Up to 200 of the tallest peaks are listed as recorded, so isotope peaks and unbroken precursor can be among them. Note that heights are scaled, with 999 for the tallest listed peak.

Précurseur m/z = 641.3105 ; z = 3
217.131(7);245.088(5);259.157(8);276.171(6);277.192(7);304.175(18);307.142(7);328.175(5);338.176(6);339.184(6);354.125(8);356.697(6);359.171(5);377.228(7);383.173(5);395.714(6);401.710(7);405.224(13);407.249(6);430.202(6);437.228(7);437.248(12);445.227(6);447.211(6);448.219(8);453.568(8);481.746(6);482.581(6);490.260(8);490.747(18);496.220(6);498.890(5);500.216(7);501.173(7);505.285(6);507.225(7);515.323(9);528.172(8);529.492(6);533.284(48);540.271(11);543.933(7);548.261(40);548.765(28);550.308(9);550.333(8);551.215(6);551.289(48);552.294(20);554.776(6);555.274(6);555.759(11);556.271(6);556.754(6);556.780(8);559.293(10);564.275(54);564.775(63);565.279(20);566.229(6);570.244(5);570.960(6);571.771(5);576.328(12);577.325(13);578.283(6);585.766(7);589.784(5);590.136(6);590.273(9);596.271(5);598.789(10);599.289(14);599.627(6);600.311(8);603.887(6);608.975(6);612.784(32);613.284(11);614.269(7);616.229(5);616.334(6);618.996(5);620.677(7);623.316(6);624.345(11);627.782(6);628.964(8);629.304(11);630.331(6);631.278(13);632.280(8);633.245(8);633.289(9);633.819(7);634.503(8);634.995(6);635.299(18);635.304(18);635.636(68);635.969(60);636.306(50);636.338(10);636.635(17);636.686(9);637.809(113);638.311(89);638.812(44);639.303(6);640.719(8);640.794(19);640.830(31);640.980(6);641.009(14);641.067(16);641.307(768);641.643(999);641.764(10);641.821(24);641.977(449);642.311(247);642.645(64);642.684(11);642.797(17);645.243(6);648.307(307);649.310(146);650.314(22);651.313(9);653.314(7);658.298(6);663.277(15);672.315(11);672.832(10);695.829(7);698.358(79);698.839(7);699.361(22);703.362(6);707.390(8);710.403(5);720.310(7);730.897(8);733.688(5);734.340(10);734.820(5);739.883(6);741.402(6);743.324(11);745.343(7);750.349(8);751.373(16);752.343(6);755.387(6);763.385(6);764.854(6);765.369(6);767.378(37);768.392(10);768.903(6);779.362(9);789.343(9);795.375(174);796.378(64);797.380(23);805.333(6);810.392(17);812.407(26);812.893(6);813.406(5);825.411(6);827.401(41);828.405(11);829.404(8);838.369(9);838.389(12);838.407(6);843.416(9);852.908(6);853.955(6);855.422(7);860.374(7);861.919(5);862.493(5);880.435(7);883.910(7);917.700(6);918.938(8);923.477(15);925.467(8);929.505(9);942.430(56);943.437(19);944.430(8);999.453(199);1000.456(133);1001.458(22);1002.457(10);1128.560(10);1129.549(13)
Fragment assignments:
  338.176 y2 +YR
  437.248 y3 +V
  551.289 y4 +N
  698.358 y5 +F
  827.401 y6 +E
  942.430 y7 +D
  999.453 y8 +G
  564.275 y9^2 +K
  637.809 y10^2 +F
  304.175 b2 +RF
  405.224 b3 +T
  533.284 b4 +Q
  648.307 b5 +D
  795.375 b6 +F
  923.477 b7 +K
  490.747 b8^2 +G
  548.261 b9^2 +D
  612.784 b10^2 +E
  555.274 y9-H2O^2
  555.759 y9-NH3^2
  629.304 y10-NH3^2
  750.349 y12-H2O^2
  631.278 b5-NH3
  481.746 b8-H2O^2
  734.340 b12-H2O^2
  734.820 b12-NH3^2
  377.228 a3
  505.285 a4
  767.378 a6
  635.304 p-H2O^3
  635.636 p-NH3^3
  641.307 p^3
  276.171 internal-FK
  448.219 internal-DFKG
  548.765 b9^2 13C
  552.294 y4 13C
  564.775 y9^2 13C
  565.279 y9^2 13C2
  613.284 b10^2 13C
  632.280 b5-NH3 13C
  635.969 p-NH3^3 13C
  636.306 p-NH3^3 13C2
  636.635 p-NH3^3 13C3
  638.311 y10^2 13C
  638.812 y10^2 13C2
  641.643 p^3 13C
  641.977 p^3 13C2
  642.311 p^3 13C3
  649.310 b5 13C
  650.314 b5 13C2
  651.313 b5 13C3
  699.361 y5 13C
  796.378 b6 13C
  797.380 b6 13C2
  828.405 y6 13C
  829.404 y6 13C2
  943.437 y7 13C
  1000.456 y8 13C
  1001.458 y8 13C2
  1002.457 y8 13C3
Proposed peptides: {"RFTQDFKGDEFNVYR": "confident"}
PTMs: none | Formula: C87H124N24O26 | Order taken from the database: R1-F2, Y14-R15

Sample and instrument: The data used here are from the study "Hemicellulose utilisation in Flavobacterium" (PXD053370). Organism(s): Flavobacterium sp. F52. Sample conditions: strain: DSM2064 (UW101); material: whole cells; medium: minimal A medium with glucose. Proteolytic enzyme: trypsin. Data were collected on Orbitrap Fusion.